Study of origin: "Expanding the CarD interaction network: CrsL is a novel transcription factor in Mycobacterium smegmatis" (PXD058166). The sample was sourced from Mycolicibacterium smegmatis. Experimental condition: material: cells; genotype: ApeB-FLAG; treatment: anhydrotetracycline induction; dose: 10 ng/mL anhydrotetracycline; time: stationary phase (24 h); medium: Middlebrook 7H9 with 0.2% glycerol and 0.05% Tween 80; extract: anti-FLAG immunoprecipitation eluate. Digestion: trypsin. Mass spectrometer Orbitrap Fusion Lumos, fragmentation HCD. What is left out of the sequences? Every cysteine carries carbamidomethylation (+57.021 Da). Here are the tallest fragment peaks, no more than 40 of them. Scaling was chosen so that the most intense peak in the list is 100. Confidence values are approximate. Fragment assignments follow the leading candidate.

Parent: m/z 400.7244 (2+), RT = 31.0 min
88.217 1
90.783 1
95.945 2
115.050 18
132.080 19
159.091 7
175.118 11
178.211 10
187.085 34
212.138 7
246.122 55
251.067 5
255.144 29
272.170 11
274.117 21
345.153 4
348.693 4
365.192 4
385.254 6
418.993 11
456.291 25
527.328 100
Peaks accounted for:
ion	m/z
y5	527.33
a2	246.12
y2-NH3	255.14
y4	456.29
b2	274.12
y2	272.17
y1	175.12
W immonium	159.09
y3	385.25
b3	345.15
y6-NH3^2	348.69
Candidate peptides:
- SWAALPR - 99%
Mods: none; Elemental formula: C37H57N11O9; Monoisotopic mass: 799.4341 Da; Error: +0.2 ppm; Intensity explained: 71%; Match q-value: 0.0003; Protein: Diglucosylglycerate octanoyltransferase (octT, A0R109); Position in protein: 75-81; Observed mass: 799.434 Da; Order taken from the database: S1-W2